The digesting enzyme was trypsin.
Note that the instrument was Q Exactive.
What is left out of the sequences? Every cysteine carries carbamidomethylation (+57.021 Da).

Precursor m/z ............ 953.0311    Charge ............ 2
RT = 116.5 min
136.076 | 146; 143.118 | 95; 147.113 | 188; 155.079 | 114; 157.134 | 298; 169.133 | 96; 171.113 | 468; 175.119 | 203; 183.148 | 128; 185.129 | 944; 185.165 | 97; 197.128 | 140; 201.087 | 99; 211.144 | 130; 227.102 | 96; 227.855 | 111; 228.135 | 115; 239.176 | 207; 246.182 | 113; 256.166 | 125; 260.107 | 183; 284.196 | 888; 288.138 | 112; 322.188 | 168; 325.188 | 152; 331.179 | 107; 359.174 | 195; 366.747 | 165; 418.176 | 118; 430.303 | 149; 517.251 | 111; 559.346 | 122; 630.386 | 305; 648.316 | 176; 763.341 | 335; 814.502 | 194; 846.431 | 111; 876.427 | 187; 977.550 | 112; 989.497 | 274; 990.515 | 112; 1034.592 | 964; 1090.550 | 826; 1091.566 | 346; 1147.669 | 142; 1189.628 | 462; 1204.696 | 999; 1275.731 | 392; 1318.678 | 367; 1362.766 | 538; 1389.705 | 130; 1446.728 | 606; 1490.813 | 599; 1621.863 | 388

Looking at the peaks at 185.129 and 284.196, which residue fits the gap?
The distance between the peaks is 99.067, which fits the residue mass of valine (V), 99.068.

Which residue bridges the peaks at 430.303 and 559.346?
Observed difference: 129.043. Matching residue: glutamate (E). Residue mass: 129.043.

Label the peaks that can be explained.
147.113 -> y1+ +K, 246.182 -> y2+ +V, 430.303 -> y4+ +AL, 559.346 -> y5+ +E, 630.386 -> y6+ +A, 814.502 -> y8+ +AI, 1034.592 -> y10+ +GY, 1147.669 -> y11+ +L, 1204.696 -> y12+ +G, 1275.731 -> y13+ +A, 1362.766 -> y14+ +S, 1490.813 -> y16+ +GA, 1621.863 -> y17+ +M, 185.129 -> b2+ +AL, 284.196 -> b3+ +V, 1091.566 -> b12+, 157.134 -> a2+, 143.118 -> internal GL-CO, 171.113 -> internal GL, 201.087 -> internal AE, 228.135 -> internal GLG, 256.166 -> internal AIA, 260.107 -> internal MGA, 288.138 -> internal VMG, 359.174 -> internal VMGA, 136.076 -> immonium Y

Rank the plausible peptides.
* ALVMGASAGLGYAIAEALVK (prob. 99%)

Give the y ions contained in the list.
y1, y2, y4, y5, y6, y8, y10, y11, y12, y13, y14, y16 and y17.

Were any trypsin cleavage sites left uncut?
None were missed.